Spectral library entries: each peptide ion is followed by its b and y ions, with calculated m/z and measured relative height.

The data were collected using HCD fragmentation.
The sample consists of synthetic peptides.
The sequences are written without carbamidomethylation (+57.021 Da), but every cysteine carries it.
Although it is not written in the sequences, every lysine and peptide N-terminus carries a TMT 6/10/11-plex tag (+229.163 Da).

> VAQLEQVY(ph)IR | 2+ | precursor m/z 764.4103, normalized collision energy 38
175.119 97 y1
288.203 11 y2
329.239 100 b1
400.276 60 b2
528.334 77 b3
531.233 23 y3
630.301 17 y4
641.418 44 b4
758.360 9 y5
770.461 63 b5
887.402 18 y6
898.520 57 b6
997.588 30 b7
1000.486 37 y7
1199.582 66 y9
1240.618 15 b8
1353.702 20 b9

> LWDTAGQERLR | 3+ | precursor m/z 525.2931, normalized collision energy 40
175.119 47 y1
222.656 12 y3++
287.177 2 y4++
288.203 15 y2
343.254 37 b1
351.206 3 y5++
379.717 7 y6++
415.236 7 y7++
444.304 5 y3
465.759 77 y8++
523.273 7 y9++
529.334 24 b2
573.347 4 y4
616.313 21 y10++
643.838 9 b9++
644.361 100 b3
700.380 10 b10++
745.408 25 b4
758.427 8 y6
816.445 6 b5
829.464 7 y7
873.467 7 b6
930.512 6 y8
1001.525 3 b7
1045.538 5 y9
1130.568 3 b8
1231.618 2 y10

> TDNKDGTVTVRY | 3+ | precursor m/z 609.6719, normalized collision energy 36
182.081 6 y1
331.218 11 b1
338.182 4 y2
437.251 3 y3
446.245 53 b2
459.276 8 b4++
516.790 81 b5++
538.298 7 y4
545.301 15 b6++
560.288 6 b3
595.825 52 b7++
634.364 7 y9++
637.367 8 y5
645.359 47 b8++
691.385 50 y10++
695.883 47 b9++
738.414 6 y6
745.417 30 b10++
748.899 12 y11++
795.436 100 y7
910.463 14 y8

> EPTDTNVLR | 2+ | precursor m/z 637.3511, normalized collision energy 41
175.119 98 y1
288.203 13 y2
359.213 95 b1
387.271 7 y3
456.266 5 b2
501.314 8 y4
557.313 13 b3
602.362 100 y5
672.340 67 b4
717.389 9 y6
773.388 23 b5
818.437 9 y7
887.431 58 b6
915.489 73 y8
986.499 11 b7

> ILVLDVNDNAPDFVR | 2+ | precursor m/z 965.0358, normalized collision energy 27
175.119 33 y1
274.187 4 y2
343.254 100 b1
421.256 73 y3
456.338 73 b2
555.407 87 b3
633.336 24 y5
668.491 39 b4
704.373 12 y6
783.518 88 b5
793.912 2 y14++
818.416 94 y7
882.586 28 b6
996.629 9 b7
1047.485 19 y9
1111.656 46 b8
1146.554 51 y10
1261.581 23 y11
1296.736 21 b10
1374.665 30 y12
1473.733 16 y13
1508.816 12 b12
1586.817 22 y14
1754.953 3 b14